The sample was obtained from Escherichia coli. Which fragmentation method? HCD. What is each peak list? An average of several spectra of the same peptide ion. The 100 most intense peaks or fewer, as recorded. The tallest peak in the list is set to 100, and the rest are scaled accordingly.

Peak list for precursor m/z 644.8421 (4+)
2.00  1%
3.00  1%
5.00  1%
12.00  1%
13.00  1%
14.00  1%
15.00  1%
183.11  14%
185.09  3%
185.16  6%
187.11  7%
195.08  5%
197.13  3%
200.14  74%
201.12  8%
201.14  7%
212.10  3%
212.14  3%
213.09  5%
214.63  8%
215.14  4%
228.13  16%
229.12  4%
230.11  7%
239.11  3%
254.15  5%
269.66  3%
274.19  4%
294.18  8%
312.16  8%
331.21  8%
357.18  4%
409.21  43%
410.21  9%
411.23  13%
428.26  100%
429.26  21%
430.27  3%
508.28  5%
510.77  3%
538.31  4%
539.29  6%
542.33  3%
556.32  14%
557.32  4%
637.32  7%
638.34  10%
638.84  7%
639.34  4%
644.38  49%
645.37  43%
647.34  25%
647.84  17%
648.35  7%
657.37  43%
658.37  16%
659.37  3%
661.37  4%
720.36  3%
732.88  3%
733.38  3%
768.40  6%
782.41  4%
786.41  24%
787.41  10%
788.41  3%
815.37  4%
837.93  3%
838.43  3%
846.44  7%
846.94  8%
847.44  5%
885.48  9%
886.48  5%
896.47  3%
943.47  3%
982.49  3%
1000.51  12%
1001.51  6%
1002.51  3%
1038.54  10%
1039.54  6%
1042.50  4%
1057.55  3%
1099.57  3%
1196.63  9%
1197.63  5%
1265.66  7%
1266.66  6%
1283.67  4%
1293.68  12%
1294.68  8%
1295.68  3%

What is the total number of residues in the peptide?
23 residues in total.

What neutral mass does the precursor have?
2575.339 Da, which is the difference m/z − 1.00728 multiplied by 4.

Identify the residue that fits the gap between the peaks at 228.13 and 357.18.
The spacing comes out at 129.05. That corresponds to glutamate (E), residue mass 129.04.

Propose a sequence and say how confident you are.
1) NIETFHTAQKLPPVDVETQPGVR (confidence 99%)

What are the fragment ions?
int(PV) 197.13; a2 200.14; int(VE-CO) 201.12; a2 13C 201.14; int(TQ-H2O) 212.10; y4++ 214.63; y4++ 13C 215.14; b2 228.13; int(VE) 229.12; int(TQ) 230.11; int(HT) 239.11; int(PGV) 254.15; y2 274.19; int(PPV) 294.18; int(PVD) 312.16; y3 331.21; b3 357.18; int(PPVD) 409.21; int(PPVD) 13C 410.21; y4-NH3 411.23; y4 428.26; y4 13C 429.26; y4 13C2 430.27; int(PPVDV) 508.28; y5-NH3 539.29; y5 556.32; y5 13C 557.32; int(PPVDVE) 637.32; y12-H2O++ 638.34; y12-H2O++ 13C 638.84; y12-H2O++ 13C2 639.34; y12++ 647.34; y12++ 13C 647.84; y12++ 13C2 648.35; y6 657.37; y6 13C 658.37; y6 13C2 659.37; y7 786.41; y7 13C 787.41; y7 13C2 788.41; b15-NH3++ 837.93; b15-NH3++ 13C 838.43; b15++ 846.44; b15++ 13C 846.94; b15++ 13C2 847.44; y8 885.48; y8 13C 886.48; y9-H2O 982.49; y9 1000.51; y9 13C 1001.51; y9 13C2 1002.51; b9 1042.50; y10 1099.57; y11 1196.63; y11 13C 1197.63; b11-H2O 1265.66; b11-H2O 13C 1266.66; b11 1283.67; y12 1293.68; y12 13C 1294.68; y12 13C2 1295.68

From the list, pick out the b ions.
b2, b3, b9, b11 and b15.